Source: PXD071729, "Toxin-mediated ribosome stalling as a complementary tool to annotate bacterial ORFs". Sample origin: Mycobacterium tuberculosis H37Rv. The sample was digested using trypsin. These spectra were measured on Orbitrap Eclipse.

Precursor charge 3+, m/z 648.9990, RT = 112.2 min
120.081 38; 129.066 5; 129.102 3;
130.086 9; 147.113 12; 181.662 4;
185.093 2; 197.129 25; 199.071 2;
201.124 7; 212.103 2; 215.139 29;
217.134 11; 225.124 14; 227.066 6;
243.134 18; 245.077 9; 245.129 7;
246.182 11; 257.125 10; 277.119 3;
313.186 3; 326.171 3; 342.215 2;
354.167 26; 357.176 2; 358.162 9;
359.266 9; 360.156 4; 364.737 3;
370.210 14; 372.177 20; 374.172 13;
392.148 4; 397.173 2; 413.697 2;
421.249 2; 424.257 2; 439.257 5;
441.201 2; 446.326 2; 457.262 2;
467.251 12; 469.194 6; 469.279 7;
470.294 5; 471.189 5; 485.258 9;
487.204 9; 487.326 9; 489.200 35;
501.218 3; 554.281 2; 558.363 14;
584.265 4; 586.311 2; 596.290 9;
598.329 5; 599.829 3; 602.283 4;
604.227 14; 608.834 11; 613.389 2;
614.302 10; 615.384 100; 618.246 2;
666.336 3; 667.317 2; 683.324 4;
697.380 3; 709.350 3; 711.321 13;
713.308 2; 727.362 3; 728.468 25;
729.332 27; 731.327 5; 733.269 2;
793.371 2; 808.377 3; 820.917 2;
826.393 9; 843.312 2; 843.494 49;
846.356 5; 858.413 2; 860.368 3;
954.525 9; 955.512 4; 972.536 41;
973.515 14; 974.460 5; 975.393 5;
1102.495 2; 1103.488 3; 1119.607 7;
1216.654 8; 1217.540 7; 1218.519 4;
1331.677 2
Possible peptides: {"EIELEDPFEDLGAQLVK": "firm, 99%"}
Modifications: none | Chemical formula: C87H137N19O31 | Calculated mass: 1943.9728 Da | Explained intensity: 78% | From protein: Chaperonin GroEL 1 (groEL1, P9WPE9) | Taxon: Mycobacterium tuberculosis | Residues the ladder does not order: E1-I2
Matched peaks:
m/z 120.081: imm. F
m/z 129.066: internal GA
m/z 129.102: y1-18
m/z 130.086: y1-17
m/z 147.113: y1
m/z 215.139: a2
m/z 217.134: internal PF-28
m/z 225.124: b2-18
m/z 227.066: internal ED-18
m/z 243.134: b2
m/z 245.077: internal ED
m/z 245.129: internal PF
m/z 246.182: y2
m/z 257.125: internal GAQ
m/z 277.119: internal FE
m/z 313.186: internal AQL
m/z 354.167: b3-18
m/z 357.176: internal DLGA
m/z 358.162: internal LED
m/z 359.266: y3
m/z 360.156: internal DPF
m/z 364.737: y7^2
m/z 370.210: internal LGAQ
m/z 372.177: b3
m/z 374.172: internal PFE
m/z 392.148: internal FED
m/z 467.251: b4-18
m/z 470.294: y4-17
m/z 485.258: b4
m/z 487.204: internal ELED
m/z 487.326: y4
m/z 489.200: internal EDPF
m/z 558.363: y5
m/z 586.311: a5
m/z 596.290: b5-18
m/z 599.829: y11-18^2
m/z 602.283: internal PFEDL
m/z 608.834: y11^2
m/z 614.302: b5
m/z 615.384: y6
m/z 711.321: b6-18
m/z 728.468: y7
m/z 729.332: b6
m/z 808.377: b7-18
m/z 843.494: y8
m/z 954.525: y9-18
m/z 955.512: y9-17
m/z 972.536: y9
m/z 1102.495: b9
m/z 1103.488: b9 13C
m/z 1119.607: y10
m/z 1216.654: y11
m/z 1331.677: y12